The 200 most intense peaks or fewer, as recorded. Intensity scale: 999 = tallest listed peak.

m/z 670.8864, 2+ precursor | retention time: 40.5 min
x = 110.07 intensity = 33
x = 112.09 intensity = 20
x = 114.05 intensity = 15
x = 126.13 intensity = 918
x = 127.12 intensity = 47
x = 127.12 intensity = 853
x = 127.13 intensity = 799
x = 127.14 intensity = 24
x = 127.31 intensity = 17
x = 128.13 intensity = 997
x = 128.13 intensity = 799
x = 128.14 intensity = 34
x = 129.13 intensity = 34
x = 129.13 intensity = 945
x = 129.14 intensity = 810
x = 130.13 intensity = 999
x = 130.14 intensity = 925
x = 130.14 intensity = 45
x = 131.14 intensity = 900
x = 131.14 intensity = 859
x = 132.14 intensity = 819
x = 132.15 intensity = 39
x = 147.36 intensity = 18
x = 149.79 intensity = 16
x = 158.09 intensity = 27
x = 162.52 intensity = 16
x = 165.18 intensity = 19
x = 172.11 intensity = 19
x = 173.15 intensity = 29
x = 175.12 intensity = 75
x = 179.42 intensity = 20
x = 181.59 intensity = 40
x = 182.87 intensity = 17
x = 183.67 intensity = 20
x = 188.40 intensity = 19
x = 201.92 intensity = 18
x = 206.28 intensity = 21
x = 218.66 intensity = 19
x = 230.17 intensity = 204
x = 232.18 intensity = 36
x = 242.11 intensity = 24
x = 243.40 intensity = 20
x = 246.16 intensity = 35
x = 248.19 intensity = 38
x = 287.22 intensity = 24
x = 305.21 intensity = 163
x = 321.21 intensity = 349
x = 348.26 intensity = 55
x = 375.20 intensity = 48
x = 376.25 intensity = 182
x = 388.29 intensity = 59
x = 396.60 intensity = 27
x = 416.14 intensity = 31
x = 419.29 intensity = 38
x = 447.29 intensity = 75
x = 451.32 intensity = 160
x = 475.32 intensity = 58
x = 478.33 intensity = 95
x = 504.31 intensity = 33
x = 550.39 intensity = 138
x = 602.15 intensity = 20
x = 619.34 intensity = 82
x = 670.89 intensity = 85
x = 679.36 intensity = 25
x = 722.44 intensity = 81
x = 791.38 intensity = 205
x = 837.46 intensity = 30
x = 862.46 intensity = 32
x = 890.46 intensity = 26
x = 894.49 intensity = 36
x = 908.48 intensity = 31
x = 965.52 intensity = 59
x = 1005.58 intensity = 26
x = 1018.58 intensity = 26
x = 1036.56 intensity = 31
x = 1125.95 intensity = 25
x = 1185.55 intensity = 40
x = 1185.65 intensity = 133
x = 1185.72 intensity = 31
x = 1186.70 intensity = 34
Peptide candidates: {"[TMTpro]-AAGDGDVK[TMTpro]": "firm, 99%"}
Formula: C45[13C]14H99N11[15N]4O19
Monoisotopic mass: 1339.7593 Da
Precursor mass error: -0.8 ppm
Bonds covered: 6 of 7
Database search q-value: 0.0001
Assigned peaks:
130.13 reporter
128.13 reporter
129.13 reporter
130.14 reporter
126.13 reporter
131.14 reporter
131.14 reporter
127.12 reporter
132.14 reporter
129.14 reporter
127.13 reporter
128.13 reporter
791.38 b6
376.25 b1
305.21 whole tag
451.32 y1
550.39 y2
670.89 precursor(2+)
619.34 b4
722.44 y4
447.29 b2
965.52 y7
348.26 a1
127.12 reporter
130.14 reporter
132.15 reporter
419.29 a2
894.49 y6
129.13 reporter
128.14 reporter
504.31 b3
862.46 a7
837.46 y5
890.46 b7
127.14 reporter

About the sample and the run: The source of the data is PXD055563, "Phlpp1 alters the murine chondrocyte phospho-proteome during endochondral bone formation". Organism: Mus musculus. Proteins were subjected to digestion with trypsin. Instrument for these spectra: Orbitrap Fusion Lumos.